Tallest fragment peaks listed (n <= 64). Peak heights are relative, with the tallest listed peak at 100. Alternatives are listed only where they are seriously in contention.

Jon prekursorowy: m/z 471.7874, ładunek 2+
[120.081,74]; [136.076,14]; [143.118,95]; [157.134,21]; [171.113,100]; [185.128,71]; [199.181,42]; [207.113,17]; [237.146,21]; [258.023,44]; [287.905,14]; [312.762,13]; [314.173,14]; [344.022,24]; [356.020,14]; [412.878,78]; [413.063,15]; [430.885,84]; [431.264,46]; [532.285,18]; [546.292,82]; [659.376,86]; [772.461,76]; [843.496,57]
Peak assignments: y1 +R(+10.01) 185.128, y3 +VF 431.264, y4 +D 546.292, y5 +L 659.376, y6 +L 772.461, y7 +A 843.496, b2 +VA 171.113, a2 143.118, immonium F 120.081
Leading candidate: VALLDVFR(+10.01), firm
Elemental formula: C38[13C]6H73N7[15N]4O11 | Explained intensity: 61% | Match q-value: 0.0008 | Source protein: DNA replication licensing factor MCM3 (MCM3, P25205) | Residues: 749-756 | Residues whose order the peaks leave open: V6-F7

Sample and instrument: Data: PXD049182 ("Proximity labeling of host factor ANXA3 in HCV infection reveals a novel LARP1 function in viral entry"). The study looks for host proteins near annexin A3 (ANXA3) in hepatitis C virus-infected hepatoma cells, using BioID2 proximity labeling with SILAC quantification. ANXA3-BioID2 or BioID2-only cells, HCV-infected or uninfected, were biotin-labeled. The sample: organism: Homo sapiens; hepatitis C virus; strain: Huh7.5; material: cell lysate streptavidin pull-down; extract: biotinylated proteins, streptavidin enrichment, in-gel trypsin digest. The proteins had been digested by trypsin. Fragmentation: HCD; instrument: Q Exactive.